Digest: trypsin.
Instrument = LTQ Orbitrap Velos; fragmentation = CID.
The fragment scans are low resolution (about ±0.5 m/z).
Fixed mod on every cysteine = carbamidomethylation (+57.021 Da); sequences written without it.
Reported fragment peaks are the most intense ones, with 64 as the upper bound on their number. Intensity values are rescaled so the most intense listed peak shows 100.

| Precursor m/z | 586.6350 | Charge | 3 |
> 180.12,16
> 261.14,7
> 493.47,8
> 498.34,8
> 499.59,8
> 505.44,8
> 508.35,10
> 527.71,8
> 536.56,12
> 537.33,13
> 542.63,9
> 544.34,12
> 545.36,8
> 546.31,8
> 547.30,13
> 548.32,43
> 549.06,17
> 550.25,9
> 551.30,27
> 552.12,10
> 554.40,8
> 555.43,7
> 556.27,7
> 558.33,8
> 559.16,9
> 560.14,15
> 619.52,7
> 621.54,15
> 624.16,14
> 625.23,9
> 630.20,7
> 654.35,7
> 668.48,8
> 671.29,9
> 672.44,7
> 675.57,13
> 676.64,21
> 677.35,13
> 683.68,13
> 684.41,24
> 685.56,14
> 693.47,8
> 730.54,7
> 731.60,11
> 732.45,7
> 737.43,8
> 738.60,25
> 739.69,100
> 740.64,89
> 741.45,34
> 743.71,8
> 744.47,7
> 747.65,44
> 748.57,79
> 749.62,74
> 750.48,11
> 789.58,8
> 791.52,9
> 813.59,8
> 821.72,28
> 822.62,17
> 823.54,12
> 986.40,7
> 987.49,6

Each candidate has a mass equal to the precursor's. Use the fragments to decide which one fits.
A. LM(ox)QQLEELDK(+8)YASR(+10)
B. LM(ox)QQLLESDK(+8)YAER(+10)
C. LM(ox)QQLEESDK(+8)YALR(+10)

B.

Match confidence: 99%
Labelled peaks: 261.14 b2; 508.35 y8^2+; 548.32 y4; 621.54 y10^2+; 630.20 b5; 684.41 y5